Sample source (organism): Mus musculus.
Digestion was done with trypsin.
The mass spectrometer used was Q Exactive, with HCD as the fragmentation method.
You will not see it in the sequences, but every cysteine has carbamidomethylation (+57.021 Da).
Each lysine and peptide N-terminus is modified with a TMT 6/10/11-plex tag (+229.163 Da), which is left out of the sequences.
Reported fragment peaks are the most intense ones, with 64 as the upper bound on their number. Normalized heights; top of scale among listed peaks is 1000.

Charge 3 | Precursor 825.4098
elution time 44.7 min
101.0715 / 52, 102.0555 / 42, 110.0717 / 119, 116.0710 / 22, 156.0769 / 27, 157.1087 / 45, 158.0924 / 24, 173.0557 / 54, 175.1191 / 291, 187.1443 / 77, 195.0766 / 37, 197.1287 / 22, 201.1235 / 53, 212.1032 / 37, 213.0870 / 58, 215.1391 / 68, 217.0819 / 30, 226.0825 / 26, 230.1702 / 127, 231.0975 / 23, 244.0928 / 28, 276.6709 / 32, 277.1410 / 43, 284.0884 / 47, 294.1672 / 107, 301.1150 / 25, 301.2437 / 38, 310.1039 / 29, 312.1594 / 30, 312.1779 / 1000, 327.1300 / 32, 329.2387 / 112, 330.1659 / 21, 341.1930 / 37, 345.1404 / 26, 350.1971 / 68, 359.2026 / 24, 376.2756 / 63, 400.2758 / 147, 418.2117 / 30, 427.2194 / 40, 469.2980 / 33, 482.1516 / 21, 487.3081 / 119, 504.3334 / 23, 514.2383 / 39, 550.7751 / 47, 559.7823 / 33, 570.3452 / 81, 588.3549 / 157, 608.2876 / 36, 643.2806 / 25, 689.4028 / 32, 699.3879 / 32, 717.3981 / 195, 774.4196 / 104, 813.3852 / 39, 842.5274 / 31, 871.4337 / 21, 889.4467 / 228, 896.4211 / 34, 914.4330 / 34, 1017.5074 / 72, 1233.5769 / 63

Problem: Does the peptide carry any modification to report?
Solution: Yes, the peptide has deamidation on N19.

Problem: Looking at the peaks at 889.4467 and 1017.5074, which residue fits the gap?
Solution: Here the gap is 128.0607, a match for glutamine (Q) with its residue mass of 128.0586.

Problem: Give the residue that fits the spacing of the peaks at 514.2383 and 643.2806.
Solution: For a gap of 129.0423, the match is glutamate (E), with residue mass 129.0426.

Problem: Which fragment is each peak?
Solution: imm(Q) at 101.0715; imm(E) at 102.0555; imm(H) at 110.0717; y1-18 at 157.1087; y1-17 at 158.0924; int GD at 173.0557; y1 at 175.1191; int IT-28 at 187.1443; int IT-18 at 197.1287; int TE-18 at 213.0870; int IT at 215.1391; int TD at 217.0819; whole tag at 230.1702; int TE at 231.0975; int DQ at 244.0928; y2-18 at 294.1672; int GDQ at 301.1150; a1 at 301.2437; y2 at 312.1779; int DQT-18 at 327.1300; b1 at 329.2387; int TDI at 330.1659; int DQT at 345.1404; b2 at 400.2758; b3-18 at 469.2980; b3 at 487.3081; y4 at 514.2383; b4-18 at 570.3452; b4 at 588.3549; y5 at 643.2806; a5 at 689.4028; b5-18 at 699.3879; b5 at 717.3981; b6 at 774.4196; y7 at 813.3852; b7-18 at 871.4337; b7 at 889.4467; y8-18 at 896.4211; y8 at 914.4330; b8 at 1017.5074; b10 at 1233.5769

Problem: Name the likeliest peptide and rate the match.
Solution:
1) VASTEGDQTDITLTGLESN(+0.98)HR | 99%

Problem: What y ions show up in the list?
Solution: y1, y2, y4, y5, y7 and y8.